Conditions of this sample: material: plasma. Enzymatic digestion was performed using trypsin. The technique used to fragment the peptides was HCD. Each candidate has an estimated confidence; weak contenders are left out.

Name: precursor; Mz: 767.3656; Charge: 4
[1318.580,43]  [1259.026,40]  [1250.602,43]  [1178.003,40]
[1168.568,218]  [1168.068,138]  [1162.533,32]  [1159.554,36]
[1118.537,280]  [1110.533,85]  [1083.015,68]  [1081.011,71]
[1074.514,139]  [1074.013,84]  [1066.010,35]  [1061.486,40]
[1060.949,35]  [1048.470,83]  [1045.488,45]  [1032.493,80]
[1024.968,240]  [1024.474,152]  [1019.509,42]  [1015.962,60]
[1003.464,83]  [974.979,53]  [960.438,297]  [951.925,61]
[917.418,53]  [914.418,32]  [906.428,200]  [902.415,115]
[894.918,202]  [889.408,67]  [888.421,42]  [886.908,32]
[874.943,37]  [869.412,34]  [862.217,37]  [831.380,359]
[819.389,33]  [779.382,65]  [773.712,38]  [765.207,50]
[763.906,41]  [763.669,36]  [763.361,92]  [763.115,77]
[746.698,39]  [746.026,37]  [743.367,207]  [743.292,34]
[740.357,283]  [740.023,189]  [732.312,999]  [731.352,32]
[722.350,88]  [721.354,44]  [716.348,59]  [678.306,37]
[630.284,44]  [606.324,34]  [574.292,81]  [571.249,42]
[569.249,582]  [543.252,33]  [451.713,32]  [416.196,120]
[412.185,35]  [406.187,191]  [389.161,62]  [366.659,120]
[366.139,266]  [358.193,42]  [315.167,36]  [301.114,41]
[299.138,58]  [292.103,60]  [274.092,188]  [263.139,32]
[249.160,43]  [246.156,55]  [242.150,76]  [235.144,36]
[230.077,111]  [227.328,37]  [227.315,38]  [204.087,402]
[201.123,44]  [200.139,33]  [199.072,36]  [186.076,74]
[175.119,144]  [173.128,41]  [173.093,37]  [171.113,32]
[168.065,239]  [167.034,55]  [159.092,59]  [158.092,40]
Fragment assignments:
175.119: y1 +R
246.156: y2 +A
406.187: y3 +C[+57.0215]
569.249: y4 +Y
732.312: y5 +Y
366.659: y5²⁺
831.380: y6 +V
416.196: y6²⁺
902.415: y7 +A
451.713: y7²⁺
1003.464: y8 +T
1318.580: y11 +AED
894.918: y15²⁺
960.438: y16²⁺ +M
1024.474: y17²⁺ +Q
1081.011: y18²⁺ +L
1162.533: y19²⁺ +Y
230.077: b2 +DN
301.114: b3 +A
543.252: b5 +KN
630.284: b6 +S
743.367: b7 +L
906.428: b8 +Y
1019.509: b9 +L
574.292: b10²⁺ +Q
874.943: b15²⁺
974.979: b17²⁺ +AE
1032.493: b18²⁺ +D
1083.015: b19²⁺ +T
722.350: b19³⁺
1118.537: b20²⁺ +A
746.026: b20³⁺
1168.068: b21²⁺ +V
158.092: y1-NH3
389.161: y3-NH3
951.925: y16-NH3²⁺
1015.962: y17-NH3²⁺
412.185: b4-NH3
888.421: b8-H2O
889.408: b8-NH3
1074.013: b19-H2O²⁺
1074.514: b19-NH3²⁺
1159.554: b21-NH3²⁺
763.115: prec-NH3⁴⁺
171.113: internal-AV
173.093: internal-TA
173.128: internal-SL-CO
200.139: internal-AK
201.123: internal-SL
235.144: internal-VY-CO
242.150: internal-LQ
263.139: internal-VY
315.167: internal-NSL
763.361: prec-NH3⁴⁺+i
1024.968: y17²⁺+i
1168.568: b21²⁺+i
Ranked matches:
1. DNAKNSLYLQMNSLRAEDTAVYYC[+57.0215]AR (high)
Modifications: carbamidomethylation on C24
Calculated monoisotopic mass: 3065.4335 Da
Precursor mass error: -0.1 ppm
Intensity explained: 67%
Bonds covered: 19 of 25
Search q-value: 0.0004
Observed mass: 3065.433 Da
Order not fixed by the main ion series: D1-N2, K4-N5, N12-R15, A16-E17